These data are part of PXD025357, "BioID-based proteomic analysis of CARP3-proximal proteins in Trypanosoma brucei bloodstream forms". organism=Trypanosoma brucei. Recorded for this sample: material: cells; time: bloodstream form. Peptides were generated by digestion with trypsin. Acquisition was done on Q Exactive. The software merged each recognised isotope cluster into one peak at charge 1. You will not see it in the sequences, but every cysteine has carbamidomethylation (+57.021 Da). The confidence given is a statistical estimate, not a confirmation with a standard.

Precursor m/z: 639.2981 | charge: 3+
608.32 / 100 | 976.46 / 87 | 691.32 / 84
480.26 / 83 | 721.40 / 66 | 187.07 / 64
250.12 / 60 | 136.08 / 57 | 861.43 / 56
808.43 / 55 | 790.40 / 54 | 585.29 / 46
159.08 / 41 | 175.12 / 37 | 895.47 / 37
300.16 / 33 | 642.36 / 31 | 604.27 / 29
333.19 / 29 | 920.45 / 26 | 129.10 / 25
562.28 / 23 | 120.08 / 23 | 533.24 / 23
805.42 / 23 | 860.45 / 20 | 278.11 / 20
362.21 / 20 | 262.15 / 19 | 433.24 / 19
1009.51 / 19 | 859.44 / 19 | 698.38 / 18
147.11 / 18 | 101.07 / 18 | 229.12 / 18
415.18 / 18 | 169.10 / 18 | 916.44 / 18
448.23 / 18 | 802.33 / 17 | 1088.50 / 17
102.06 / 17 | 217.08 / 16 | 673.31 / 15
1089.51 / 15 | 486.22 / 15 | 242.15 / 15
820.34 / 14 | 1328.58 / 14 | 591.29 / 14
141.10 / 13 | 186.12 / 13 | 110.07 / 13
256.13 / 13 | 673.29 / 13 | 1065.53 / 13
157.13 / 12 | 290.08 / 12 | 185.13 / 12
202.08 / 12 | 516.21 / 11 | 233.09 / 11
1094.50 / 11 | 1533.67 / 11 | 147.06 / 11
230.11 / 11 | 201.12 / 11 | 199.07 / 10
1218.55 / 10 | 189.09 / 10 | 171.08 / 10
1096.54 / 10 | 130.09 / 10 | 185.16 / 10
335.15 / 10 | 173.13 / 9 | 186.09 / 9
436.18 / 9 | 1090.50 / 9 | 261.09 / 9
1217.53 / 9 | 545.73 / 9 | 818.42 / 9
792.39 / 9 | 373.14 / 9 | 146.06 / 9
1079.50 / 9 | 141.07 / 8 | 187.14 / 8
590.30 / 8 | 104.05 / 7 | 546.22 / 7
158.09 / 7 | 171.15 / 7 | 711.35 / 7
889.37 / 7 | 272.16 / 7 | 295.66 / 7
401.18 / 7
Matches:
* PASYNASESNSSLQFASR, 0.99
PTMs: none | Chemical formula: C80H122N24O31 | Calculated monoisotopic mass: 1914.8708 Da | Intensity explained: 38% | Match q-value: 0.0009 | Peptide ends: one end was not made by the enzyme
Peaks accounted for: 101.07 (Imm-Q) | 102.06 (Imm-E) | 120.08 (Imm-F) | 136.08 (Imm-Y) | 141.10 (a2) | 158.09 (y1-NH3) | 169.10 (b2) | 175.12 (y1) | 256.13 (b3) | 262.15 (y2) | 295.66 (y5-H2O++) | 333.19 (y3) | 401.18 (b4-H2O) | 436.18 (internal ASYN) | 448.23 (y8++) | 480.26 (y4) | 516.21 (b5-NH3) | 533.24 (b5) | 590.30 (y5-H2O) | 591.29 (y5-NH3) | 604.27 (b6) | 608.32 (y5) | 673.29 (b7-H2O) | 721.40 (y6) | 802.33 (b8-H2O) | 808.43 (y7) | 820.34 (b8) | 889.37 (b9-H2O) | 895.47 (y8) | 1009.51 (y9) | 1096.54 (y10)